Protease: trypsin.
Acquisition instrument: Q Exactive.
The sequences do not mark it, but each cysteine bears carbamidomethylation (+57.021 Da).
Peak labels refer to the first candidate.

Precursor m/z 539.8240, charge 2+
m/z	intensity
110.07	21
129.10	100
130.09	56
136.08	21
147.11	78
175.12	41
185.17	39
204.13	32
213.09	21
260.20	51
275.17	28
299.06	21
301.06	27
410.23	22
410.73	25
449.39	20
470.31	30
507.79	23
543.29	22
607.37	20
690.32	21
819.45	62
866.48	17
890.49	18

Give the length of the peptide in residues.
Peptide length = 9 residues.

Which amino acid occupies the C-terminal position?
K, that is, lysine.

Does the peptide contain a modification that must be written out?
Modifications to report: none.

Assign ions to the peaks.
y1 +K: 147.11
y2 +L: 260.20
y7: 866.48
b4: 470.31
b5 +H: 607.37
b7 +PD: 819.45
b7²⁺: 410.23
y1-H2O: 129.10
y1-NH3: 130.09
a2: 185.17
int(PD): 213.09
imm(H): 110.07

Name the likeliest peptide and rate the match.
1. IVTRHPDLK: secure

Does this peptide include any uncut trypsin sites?
Yes; the enzyme missed 1, after R4.

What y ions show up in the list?
y1, y2 and y7.